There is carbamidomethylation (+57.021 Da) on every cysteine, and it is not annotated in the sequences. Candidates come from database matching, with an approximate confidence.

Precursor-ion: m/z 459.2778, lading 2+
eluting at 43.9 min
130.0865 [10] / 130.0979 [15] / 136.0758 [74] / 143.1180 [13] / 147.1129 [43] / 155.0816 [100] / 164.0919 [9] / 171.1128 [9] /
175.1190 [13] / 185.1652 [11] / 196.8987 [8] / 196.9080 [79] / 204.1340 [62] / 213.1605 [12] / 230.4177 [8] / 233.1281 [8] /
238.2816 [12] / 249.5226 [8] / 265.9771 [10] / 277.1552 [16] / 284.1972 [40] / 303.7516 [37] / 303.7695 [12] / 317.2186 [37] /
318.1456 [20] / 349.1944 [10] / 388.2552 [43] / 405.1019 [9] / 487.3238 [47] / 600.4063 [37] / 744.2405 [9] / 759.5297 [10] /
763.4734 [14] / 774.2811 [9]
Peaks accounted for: y1 at 147.1129; y2 at 204.1340; y3 at 317.2186; y4 at 388.2552; y5 at 487.3238; y6 at 600.4063; y7 at 763.4734; b2 at 155.0816; b3 at 318.1456; y1-NH3 at 130.0865; int(VA-CO) at 143.1180; int(VA) at 171.1128; int(LV-CO) at 185.1652; int(LV) at 213.1605; int(YL) at 277.1552; int(LVA) at 284.1972; imm Y at 136.0758
Possible sequences:
  GPYLVALGK (very strong)
Calculated mass: 916.5382 Da
Mass error: +3.1 ppm
Matched intensity: 69%
Backbone bonds with an ion: 7 of 8
From protein: PDZ and LIM domain 5 (PDLIM5, A0A5F5PHG7)
Neutral mass: 916.541 Da
Order not fixed by the main ion series: G1-P2

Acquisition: Derived from Equus caballus. Sample conditions: material: dental pulp of cheek tooth; extract: guanidine hydrochloride extract. The peptides come from proteins digested with trypsin. Instrument used: Q Exactive HF.